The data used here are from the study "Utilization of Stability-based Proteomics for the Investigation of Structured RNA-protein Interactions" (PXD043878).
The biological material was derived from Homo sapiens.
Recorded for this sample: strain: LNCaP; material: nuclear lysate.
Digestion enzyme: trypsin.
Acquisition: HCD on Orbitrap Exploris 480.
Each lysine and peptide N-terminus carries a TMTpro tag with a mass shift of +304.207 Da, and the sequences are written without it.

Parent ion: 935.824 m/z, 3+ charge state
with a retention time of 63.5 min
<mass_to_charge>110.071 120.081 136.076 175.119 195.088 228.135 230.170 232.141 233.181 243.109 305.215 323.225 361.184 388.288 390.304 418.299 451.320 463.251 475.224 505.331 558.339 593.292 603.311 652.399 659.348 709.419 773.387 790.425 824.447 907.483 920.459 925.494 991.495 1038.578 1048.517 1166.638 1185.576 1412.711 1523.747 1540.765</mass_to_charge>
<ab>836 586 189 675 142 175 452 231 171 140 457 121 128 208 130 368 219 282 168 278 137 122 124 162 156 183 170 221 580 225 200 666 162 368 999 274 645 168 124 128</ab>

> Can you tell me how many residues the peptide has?
The peptide has 24 residues.

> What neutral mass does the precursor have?
With 1.00728 as the proton mass, (m/z − 1.00728) × 3 = 2804.450 Da.

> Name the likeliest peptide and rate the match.
LSFGDTLQVQNIHGAFNALGGADR 99%

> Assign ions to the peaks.
110.07 immonium H | 120.08 immonium F | 175.12 y1 | 195.09 int(HG) | 228.14 int(QV) | 243.11 int(QN) | 305.22 whole tag | 361.18 y3 | 390.30 a1 | 418.30 b1 | 475.22 y5 | 505.33 b2 | 593.29 y12^2+ | 652.40 b3 | 659.35 y7 | 709.42 b4 | 773.39 y8 | 824.45 b5 | 907.48 b6-H2O | 920.46 y9 | 925.49 b6 | 991.50 y10 | 1038.58 b7 | 1048.52 y11 | 1166.64 b8 | 1185.58 y12 | 1412.71 y14 | 1523.75 y15-NH3 | 1540.77 y15

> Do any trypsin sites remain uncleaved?
No missed sites.

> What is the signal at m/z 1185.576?
At m/z 1185.576: y12, corresponding to the last 12 residues (HGAFNALGGADR), charge 1+.

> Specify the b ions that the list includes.
b1, b2, b3, b4, b5, b6, b7 and b8.